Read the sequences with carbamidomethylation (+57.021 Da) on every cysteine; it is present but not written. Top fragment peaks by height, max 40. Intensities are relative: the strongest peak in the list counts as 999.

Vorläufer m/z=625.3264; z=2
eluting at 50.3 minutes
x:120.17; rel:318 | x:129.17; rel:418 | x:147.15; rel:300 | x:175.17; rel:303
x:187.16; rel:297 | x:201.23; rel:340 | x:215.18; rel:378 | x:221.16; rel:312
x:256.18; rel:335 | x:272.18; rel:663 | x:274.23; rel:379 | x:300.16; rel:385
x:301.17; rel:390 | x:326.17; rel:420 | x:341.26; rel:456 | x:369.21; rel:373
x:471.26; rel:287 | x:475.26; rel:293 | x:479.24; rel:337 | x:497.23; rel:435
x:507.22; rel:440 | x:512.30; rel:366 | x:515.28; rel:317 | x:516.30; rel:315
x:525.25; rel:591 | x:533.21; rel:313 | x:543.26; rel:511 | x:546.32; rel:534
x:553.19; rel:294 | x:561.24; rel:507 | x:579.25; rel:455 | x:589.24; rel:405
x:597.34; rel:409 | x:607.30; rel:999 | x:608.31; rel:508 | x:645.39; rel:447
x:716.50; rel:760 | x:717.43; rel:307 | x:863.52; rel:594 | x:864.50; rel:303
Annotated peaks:
147.15  y1
475.26  y4
546.32  y5
645.39  y6
716.50  y7
863.52  y8
187.16  b2
274.23  b3
129.17  y1-H2O
256.18  b3-H2O
369.21  b4-H2O
120.17  imm(F)
717.43  y7 isotope
864.50  y8 isotope
Rank 1: EGSLFAVANDVK, very high
Chemical formula: C55H88N14O19; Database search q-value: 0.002; Protein: 30S ribosomal protein S8, putative (Tb10.389.0130, Q388R7); Residues: 35-46; Species: Trypanosoma brucei; Observed mass: 1248.638 Da; Order not shown by the fragments: E1-G2, N9-V11

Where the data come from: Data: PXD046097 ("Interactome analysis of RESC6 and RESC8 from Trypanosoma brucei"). Source organism: Trypanosoma brucei. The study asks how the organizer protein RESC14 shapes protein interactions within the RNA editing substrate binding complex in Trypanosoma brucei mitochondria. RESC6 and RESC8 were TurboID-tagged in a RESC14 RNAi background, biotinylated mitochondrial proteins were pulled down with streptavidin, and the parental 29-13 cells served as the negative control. The sample: strain: procyclic form 29-13; material: mitochondrial extract; extract: streptavidin pulldown of biotinylated proteins; genotype: RESC6-TurboID, RESC14 RNAi. Proteins were subjected to digestion with trypsin. Instrument: Orbitrap Fusion Lumos (fragmentation by HCD). Expect fragment mass errors of up to 0.5 m/z.